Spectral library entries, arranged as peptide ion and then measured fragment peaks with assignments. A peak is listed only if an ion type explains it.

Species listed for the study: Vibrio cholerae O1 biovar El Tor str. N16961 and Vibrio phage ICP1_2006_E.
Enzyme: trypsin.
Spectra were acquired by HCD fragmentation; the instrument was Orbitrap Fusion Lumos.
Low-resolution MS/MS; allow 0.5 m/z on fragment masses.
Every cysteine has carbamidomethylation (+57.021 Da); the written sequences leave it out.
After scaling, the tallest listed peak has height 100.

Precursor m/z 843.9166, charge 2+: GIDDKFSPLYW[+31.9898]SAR
-----
1011.4/100 y8
1158.4/91 y9
143.1/83 a2
924.4/82 y7
1159.4/45 y9 M+1
1012.3/43 y8 M+1
333.2/40 y3
925.3/33 y7 M+1
171.1/28 b2
175.1/27 y1
714.2/22 y5
286.1/21 b3
1286.5/17 y10
658.2/16 b6-H2O
676.2/14 b6
993.3/13 y8-H2O
551.2/12 y4
136.0/11 imm(Y)
907.3/10 y7-NH3
1516.5/10 y12
401.0/9 b4
1140.4/9 y9-H2O
827.3/9 y6
373.1/9 a4
316.1/9 y3-NH3
906.3/9 y7-H2O
229.1/8 y2-NH3
1287.5/8 y10 M+1
158.1/7 y1-NH3
534.2/7 y4-NH3
763.2/7 b7
506.1/7 y8²⁺
-----
Chance of being right: 90%